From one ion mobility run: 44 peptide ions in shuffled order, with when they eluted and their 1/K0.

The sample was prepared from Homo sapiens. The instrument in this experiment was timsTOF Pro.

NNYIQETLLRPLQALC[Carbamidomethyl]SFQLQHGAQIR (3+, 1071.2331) RT 98.0 min; 1/K0 = 1.247
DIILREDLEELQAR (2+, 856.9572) RT 69.1 min; 1/K0 = 1.123
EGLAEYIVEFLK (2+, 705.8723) RT 105.4 min; 1/K0 = 1.010
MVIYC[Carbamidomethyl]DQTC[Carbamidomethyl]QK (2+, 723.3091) RT 33.6 min; 1/K0 = 0.980
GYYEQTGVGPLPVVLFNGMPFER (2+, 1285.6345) RT 104.0 min; 1/K0 = 1.310
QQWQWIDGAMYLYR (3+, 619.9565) RT 87.6 min; 1/K0 = 0.905
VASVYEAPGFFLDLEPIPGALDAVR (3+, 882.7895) RT 107.0 min; 1/K0 = 0.974
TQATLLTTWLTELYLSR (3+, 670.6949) RT 108.3 min; 1/K0 = 0.902
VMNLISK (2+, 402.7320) RT 35.3 min; 1/K0 = 0.767
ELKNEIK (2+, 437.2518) RT 9.2 min; 1/K0 = 0.806
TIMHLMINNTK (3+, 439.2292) RT 42.3 min; 1/K0 = 0.816
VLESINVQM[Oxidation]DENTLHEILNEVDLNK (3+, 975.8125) RT 97.3 min; 1/K0 = 1.053
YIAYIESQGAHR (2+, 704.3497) RT 33.1 min; 1/K0 = 1.042
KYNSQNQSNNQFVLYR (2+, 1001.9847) RT 37.3 min; 1/K0 = 1.160
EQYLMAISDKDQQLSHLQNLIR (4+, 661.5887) RT 74.9 min; 1/K0 = 0.965
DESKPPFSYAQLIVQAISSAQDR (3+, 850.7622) RT 104.5 min; 1/K0 = 0.997
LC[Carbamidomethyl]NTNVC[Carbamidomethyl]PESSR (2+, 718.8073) RT 24.6 min; 1/K0 = 0.972
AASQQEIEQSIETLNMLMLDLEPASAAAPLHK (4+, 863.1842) RT 108.1 min; 1/K0 = 1.060
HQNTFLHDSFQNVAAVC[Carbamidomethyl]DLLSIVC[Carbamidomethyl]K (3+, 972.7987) RT 96.5 min; 1/K0 = 1.039
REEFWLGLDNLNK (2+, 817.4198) RT 69.1 min; 1/K0 = 1.079
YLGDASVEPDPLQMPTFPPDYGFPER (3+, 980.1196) RT 97.6 min; 1/K0 = 1.034
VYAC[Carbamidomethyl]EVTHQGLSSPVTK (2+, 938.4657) RT 39.2 min; 1/K0 = 1.186
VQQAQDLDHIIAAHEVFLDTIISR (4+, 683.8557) RT 90.0 min; 1/K0 = 0.923
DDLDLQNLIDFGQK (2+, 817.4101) RT 92.5 min; 1/K0 = 1.069
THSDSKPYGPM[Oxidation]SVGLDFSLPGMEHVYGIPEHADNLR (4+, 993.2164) RT 74.7 min; 1/K0 = 1.115
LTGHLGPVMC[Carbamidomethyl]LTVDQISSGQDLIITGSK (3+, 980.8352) RT 85.5 min; 1/K0 = 1.070
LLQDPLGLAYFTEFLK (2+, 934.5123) RT 108.4 min; 1/K0 = 1.174
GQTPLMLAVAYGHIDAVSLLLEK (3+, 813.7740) RT 104.0 min; 1/K0 = 0.982
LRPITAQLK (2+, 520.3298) RT 31.0 min; 1/K0 = 0.893
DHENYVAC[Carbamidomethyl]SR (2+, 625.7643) RT 17.0 min; 1/K0 = 0.912
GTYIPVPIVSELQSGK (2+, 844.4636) RT 82.2 min; 1/K0 = 1.092
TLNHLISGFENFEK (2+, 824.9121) RT 64.3 min; 1/K0 = 1.082
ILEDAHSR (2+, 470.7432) RT 13.2 min; 1/K0 = 0.840
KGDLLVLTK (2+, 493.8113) RT 37.5 min; 1/K0 = 0.841
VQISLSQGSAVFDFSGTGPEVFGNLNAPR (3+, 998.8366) RT 97.0 min; 1/K0 = 1.214
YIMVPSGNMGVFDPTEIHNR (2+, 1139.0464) RT 73.1 min; 1/K0 = 1.260
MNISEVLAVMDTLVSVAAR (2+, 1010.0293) RT 114.5 min; 1/K0 = 1.198
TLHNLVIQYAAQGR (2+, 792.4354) RT 47.9 min; 1/K0 = 1.089
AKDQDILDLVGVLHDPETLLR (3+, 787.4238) RT 96.4 min; 1/K0 = 1.035
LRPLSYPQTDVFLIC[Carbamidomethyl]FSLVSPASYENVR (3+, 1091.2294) RT 102.3 min; 1/K0 = 1.141
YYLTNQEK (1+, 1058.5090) RT 52.7 min; 1/K0 = 1.335
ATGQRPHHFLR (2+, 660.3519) RT 4.7 min; 1/K0 = 0.969
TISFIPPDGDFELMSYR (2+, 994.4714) RT 92.2 min; 1/K0 = 1.175
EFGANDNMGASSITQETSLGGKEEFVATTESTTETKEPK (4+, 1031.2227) RT 61.4 min; 1/K0 = 1.162